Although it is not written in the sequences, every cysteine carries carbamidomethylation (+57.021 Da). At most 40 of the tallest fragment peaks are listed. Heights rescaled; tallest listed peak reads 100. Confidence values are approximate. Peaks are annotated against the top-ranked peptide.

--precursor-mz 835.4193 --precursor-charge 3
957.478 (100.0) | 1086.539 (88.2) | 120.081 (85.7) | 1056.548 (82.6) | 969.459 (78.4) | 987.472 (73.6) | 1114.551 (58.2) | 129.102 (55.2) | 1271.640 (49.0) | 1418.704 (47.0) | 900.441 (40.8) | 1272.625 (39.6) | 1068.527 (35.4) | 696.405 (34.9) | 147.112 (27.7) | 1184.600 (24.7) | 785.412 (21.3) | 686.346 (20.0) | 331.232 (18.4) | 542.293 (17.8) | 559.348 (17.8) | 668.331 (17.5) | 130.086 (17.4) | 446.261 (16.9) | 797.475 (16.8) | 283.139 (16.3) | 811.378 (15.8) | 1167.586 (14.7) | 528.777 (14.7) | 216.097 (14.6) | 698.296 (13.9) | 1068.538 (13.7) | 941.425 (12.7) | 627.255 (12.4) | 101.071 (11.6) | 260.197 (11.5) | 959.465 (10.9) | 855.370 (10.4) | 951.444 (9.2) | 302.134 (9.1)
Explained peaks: 147.112 = y1+ | 260.197 = y2+ | 331.232 = y3+ | 446.261 = y4+ | 559.348 = y5+ | 696.405 = y6+ | 957.478 = y8+ | 1056.548 = y9+ | 528.777 = y9++ | 1184.600 = y10+ | 1271.640 = y11+ | 1418.704 = y12+ | 542.293 = b5+ | 686.346 = b7+ | 785.412 = b8+ | 900.441 = b9+ | 987.472 = b10+ | 1086.539 = b11+ | 129.102 = y1-H2O+ | 130.086 = y1-NH3+ | 1167.586 = y10-NH3+ | 668.331 = b7-H2O+ | 969.459 = b10-H2O+ | 1068.527 = b11-H2O+ | 216.097 = SQ internal | 302.134 = SVD internal | 101.071 = Q immonium | 120.081 = F immonium
Candidate peptides:
- KVNAEGSVDSVFSQVCTHLDALK: 99%
PTMs: only the fixed ones; Formula: C107H174N30O37S; Precursor error: -0.6 ppm; Share of listed intensity explained: 82%; Cleavages seen: 16 of 22; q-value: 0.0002; Neutral mass: 2503.236 Da; Order not fixed by the main ion series: K1-E5, G6-S7, C16-T17

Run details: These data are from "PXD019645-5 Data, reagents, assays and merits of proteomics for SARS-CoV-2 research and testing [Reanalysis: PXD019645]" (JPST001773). Deep-scale proteomes of cell line models used in SARS-CoV-2 research (Calu-3, Caco-2, ACE2-transfected A549, Vero E6) and proteome changes upon viral infection of Vero E6 cells, reanalysed here. Proteolytic enzyme: trypsin. The instrument used was Orbitrap Fusion Lumos.